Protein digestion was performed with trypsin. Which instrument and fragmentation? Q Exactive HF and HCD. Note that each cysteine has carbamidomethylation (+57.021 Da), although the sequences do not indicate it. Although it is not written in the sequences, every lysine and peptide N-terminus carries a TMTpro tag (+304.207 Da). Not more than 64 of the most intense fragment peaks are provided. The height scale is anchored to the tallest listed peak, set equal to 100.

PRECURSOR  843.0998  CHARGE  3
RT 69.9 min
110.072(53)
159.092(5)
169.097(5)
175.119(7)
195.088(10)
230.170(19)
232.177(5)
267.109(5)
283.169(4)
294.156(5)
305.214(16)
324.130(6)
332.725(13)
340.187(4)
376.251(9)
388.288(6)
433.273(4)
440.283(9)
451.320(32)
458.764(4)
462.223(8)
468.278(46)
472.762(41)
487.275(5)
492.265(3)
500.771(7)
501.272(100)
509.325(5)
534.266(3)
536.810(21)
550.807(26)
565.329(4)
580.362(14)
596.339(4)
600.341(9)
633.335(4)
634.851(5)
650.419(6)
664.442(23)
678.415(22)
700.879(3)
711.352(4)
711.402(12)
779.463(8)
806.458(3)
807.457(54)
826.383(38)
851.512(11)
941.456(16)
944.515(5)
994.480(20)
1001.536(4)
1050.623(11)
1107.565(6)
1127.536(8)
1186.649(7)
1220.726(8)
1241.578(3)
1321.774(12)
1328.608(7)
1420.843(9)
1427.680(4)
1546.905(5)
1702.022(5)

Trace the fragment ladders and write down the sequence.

Precursor: m/z 843.0998; charge: 3+; neutral mass: 2526.278 Da.

y series, reading in from the C-terminus, initial value water plus a proton (19.018):
y1 451.320: +432.302 = K(+304.21)
y2 580.362: +129.042 = E
y3 711.402: +131.040 = M
y5 941.456: +230.054 = perhaps D + D
y6 1127.536: +186.080 = W
y7 1241.578: +114.042 = N
y8 1328.608: +87.030 = S
y9 1427.680: +99.072 = V
Last y ion to MH+: 1099.60 = a gap of unknown composition

From a start of one proton (1.007), the b ions read from the N-terminal end:
b1 468.278: +467.271 = Y with the terminal +304.21
b2 565.329: +97.051 = P
b3 678.415: +113.086 = L/I
b4 807.457: +129.042 = E
b5 944.515: +137.058 = H
b6 1001.536: +57.021 = G

Between the cleavages of b 1001.536 and y 1427.680, by the precursor mass: 99.08 = V

Sequence with mass gaps: YPLEHGVVSNW(230.054 Da)MEK. L = Leu or Ile.

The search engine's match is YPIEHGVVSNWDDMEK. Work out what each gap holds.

DD weighs 230.054, for the gap of 230.054.
Peptide mass: 2526.271 Da (calculated).

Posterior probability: 0.99
Labelled peaks: b6(2+) = 501.272, b4 = 807.457, immonium H = 110.072, b1 = 468.278, b5(2+) = 472.762, y1 = 451.320, b7(2+) = 550.807, b3 = 678.415, cleaved tag = 305.214, y5 = 941.456, y2 = 580.362, y3 = 711.402, int(HG) = 195.088, b8(2+) = 600.341, a1 = 440.283, a4 = 779.463, y5-H2O(2+) = 462.223, y6 = 1127.536, y8 = 1328.608, a3 = 650.419, int(EHG) = 324.130, int(HGV) = 294.156, int(EH) = 267.109, b9-H2O(2+) = 634.851, b5 = 944.515, immonium W = 159.092, y9 = 1427.680, b6 = 1001.536, int(PIE) = 340.187, b2 = 565.329, int(PIEHGV) = 633.335, b10(2+) = 700.879, b6-H2O(2+) = 492.265, y7 = 1241.578, int(PIEHG) = 534.266
Likely also present: AGYDDPAIVTGIGTIDGKR/3 at m/z 843.14, with y1 = 175.119, b2 = 433.273, b3 = 596.339, y3 = 664.442, b7 = 994.480, y7 = 1050.623, b8 = 1107.565, y9 = 1220.726, y10 = 1321.774, y11 = 1420.843, y14 = 1702.022